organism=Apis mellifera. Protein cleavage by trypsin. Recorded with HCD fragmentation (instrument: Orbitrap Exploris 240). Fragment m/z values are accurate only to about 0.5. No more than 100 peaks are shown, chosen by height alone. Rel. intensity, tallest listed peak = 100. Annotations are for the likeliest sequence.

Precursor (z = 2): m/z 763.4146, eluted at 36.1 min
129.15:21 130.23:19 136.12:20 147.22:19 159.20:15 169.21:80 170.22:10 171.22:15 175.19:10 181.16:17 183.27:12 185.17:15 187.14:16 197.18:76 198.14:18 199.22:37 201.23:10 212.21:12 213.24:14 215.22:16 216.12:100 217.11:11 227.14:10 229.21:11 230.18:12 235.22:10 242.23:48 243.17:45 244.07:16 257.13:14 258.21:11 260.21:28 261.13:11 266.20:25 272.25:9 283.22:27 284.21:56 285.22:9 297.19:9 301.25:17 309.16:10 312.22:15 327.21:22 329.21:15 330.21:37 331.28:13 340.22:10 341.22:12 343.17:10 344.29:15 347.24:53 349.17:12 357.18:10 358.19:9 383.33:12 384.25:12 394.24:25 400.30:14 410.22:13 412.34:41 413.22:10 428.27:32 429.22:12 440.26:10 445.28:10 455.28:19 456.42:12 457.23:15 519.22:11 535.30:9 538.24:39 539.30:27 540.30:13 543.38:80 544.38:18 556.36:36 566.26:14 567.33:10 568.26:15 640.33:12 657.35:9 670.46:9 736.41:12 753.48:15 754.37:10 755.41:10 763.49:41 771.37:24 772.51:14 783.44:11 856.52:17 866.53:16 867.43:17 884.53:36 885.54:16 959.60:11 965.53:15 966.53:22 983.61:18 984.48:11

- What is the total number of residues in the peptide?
  It contains 14 residues.

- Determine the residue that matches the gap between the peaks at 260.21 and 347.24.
  The observed gap, 87.03, agrees with the residue mass of serine (S), 87.03.

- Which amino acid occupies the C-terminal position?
  L/I, that is, leucine or isoleucine.

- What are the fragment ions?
  m/z 260.21: y(2)
m/z 347.24: y(3)
m/z 543.38: y(5)
m/z 199.22: b(2)
m/z 428.27: b(4)
m/z 556.36: b(5)
m/z 657.35: b(6)
m/z 771.37: b(7)
m/z 884.53: b(8)
m/z 983.61: b(9)
m/z 242.23: y(2)-H2O
m/z 329.21: y(3)-H2O
m/z 330.21: y(3)-NH3
m/z 181.16: b(2)-H2O
m/z 410.22: b(4)-H2O
m/z 538.24: b(5)-H2O
m/z 640.33: b(6)-NH3
m/z 866.53: b(8)-H2O
m/z 867.43: b(8)-NH3
m/z 965.53: b(9)-H2O
m/z 966.53: b(9)-NH3
m/z 171.22: a(2)
m/z 272.25: a(3)
m/z 400.30: a(4)
m/z 429.22: b(4) iso1
m/z 544.38: y(5) iso1
m/z 772.51: b(7) iso1
m/z 885.54: b(8) iso1
m/z 984.48: b(9) iso1

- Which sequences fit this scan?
  TPTQQTNLVPVSQL
Certainty: near certain
Alternative assignments: -